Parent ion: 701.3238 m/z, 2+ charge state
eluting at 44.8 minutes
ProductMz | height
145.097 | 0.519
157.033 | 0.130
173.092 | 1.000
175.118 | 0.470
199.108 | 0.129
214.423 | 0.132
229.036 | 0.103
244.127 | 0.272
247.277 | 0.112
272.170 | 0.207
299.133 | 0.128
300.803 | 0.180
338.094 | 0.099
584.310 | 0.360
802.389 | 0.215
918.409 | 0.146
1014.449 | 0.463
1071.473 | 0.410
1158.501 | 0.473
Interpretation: TAASGPDSMGGPTPR
Probability correct: 0.99
Lower-ranked matches: none
Modified residues: none; Calculated monoisotopic mass: 1400.6354 Da; Precursor error: -1.7 ppm; Backbone bonds with an ion: 8 of 14; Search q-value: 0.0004; Source protein: Protein YIF1 (Yif1a, F7F3S4); Location: 251-265
Peak labels: b2 at 173.092, a2 at 145.097, y12 at 1158.501, y1 at 175.118, y10 at 1014.449, y11 at 1071.473, y6 at 584.310, b3 at 244.127, y8 at 802.389, y2 at 272.170, internal PT at 199.108

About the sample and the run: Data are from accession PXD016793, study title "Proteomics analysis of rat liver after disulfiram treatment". Source organism: Rattus norvegicus. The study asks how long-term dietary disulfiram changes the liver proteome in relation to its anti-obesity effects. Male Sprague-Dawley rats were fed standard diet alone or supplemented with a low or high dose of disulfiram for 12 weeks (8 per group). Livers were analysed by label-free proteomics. Digestion enzyme: trypsin. Fragment spectra were generated by HCD and measured on Q Exactive.